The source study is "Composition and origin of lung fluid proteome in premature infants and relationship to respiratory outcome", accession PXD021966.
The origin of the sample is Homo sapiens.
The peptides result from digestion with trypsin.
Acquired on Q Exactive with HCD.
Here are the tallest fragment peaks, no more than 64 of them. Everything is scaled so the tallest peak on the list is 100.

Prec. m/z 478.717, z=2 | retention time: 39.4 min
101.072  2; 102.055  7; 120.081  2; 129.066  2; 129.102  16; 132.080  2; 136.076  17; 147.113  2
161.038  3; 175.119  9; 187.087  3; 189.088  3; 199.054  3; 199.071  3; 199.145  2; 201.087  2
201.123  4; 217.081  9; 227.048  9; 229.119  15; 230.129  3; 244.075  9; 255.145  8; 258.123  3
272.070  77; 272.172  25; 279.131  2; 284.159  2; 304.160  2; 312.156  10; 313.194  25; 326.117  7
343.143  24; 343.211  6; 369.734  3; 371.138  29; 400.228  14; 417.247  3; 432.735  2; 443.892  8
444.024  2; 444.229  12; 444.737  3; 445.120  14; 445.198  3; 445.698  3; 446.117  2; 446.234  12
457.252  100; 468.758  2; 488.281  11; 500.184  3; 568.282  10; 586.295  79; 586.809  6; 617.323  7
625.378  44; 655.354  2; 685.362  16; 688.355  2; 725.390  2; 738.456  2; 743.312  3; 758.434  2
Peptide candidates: {"C[Carbamidomethyl]Q[Ammonia-loss]VEGGAPR": "90%"}
PTMs: carbamidomethylation on C1 and ammonia loss on Q2
Elemental formula: C38H61N13O14S
Calculated monoisotopic mass: 955.4182 Da
Matched intensity: 61%
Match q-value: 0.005
Source protein: Intercellular adhesion molecule 1 (ICAM1, P05362)
Residues: 135-143
Protein's organism: Homo sapiens
Neutral mass: 955.419 Da
Peak assignments:
| m/z | ion |
|---|---|
| 175.12 | y1+ |
| 272.17 | y2+ |
| 343.21 | y3+ |
| 400.23 | y4+ |
| 457.25 | y5+ |
| 586.30 | y6+ |
| 685.36 | y7+ |
| 272.07 | b2+ |
| 371.14 | b3+ |
| 500.18 | b4+ |
| 255.15 | y2-NH3+ |
| 568.28 | y6-H2O+ |
| 244.08 | a2+ |
| 343.14 | a3+ |
| 101.07 | int. GA-CO |
| 129.07 | int. GA |
| 201.12 | int. VE-CO |
| 229.12 | int. VE |
| 102.06 | immonium E |